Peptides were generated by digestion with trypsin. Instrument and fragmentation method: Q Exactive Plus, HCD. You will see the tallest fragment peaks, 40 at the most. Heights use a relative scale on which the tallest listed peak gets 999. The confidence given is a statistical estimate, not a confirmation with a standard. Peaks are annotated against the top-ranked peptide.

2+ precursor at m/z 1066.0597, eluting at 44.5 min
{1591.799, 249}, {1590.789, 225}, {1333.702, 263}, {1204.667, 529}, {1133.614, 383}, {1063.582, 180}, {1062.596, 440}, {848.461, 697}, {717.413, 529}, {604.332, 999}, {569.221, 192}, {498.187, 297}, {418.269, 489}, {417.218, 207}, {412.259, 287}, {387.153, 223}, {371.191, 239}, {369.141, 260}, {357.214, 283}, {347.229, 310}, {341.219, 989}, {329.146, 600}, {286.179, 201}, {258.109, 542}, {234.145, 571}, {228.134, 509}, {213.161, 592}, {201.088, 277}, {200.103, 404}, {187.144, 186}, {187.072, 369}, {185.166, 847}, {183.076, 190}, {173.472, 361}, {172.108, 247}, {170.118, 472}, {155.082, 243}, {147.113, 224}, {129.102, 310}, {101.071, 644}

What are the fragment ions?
[(147.113, "y1 +K"), (234.145, "y2 +S"), (347.229, "y3 +L"), (418.269, "y4 +A"), (604.332, "y6 +GE"), (717.413, "y7 +L"), (848.461, "y8 +M"), (1062.596, "y9 +K[+86.0368]"), (1133.614, "y10 +A"), (1204.667, "y11 +A"), (1333.702, "y12 +E"), (1590.789, "y15 +GEA"), (213.161, "b2 +IV"), (341.219, "b3 +Q"), (412.259, "b4 +A"), (129.102, "y1-H2O"), (185.166, "a2"), (172.108, "internal QA-CO"), (183.076, "internal AE-H2O"), (187.072, "internal EG"), (200.103, "internal QA"), (201.088, "internal AE"), (228.134, "internal VQ"), (258.109, "internal AEG"), (286.179, "internal AK[+86.0368]"), (329.146, "internal QAE"), (357.214, "internal AAK[+86.0368]"), (371.191, "internal LGEA"), (387.153, "internal AEGE"), (417.218, "internal AK[+86.0368]M"), (101.071, "Q immonium"), (1591.799, "y15 isotope")]

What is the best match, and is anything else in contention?
IVQAEGEAEAAK[+86.0368]MLGEALSK
Match probability: 90%
Not ruled out: none in contention

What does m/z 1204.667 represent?
It is y11 at m/z 1204.667: the last 11 residues (AAKMLGEALSK), charge 1+.

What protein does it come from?
Prohibitin-2 (Phb2, O35129), residues 225 to 244.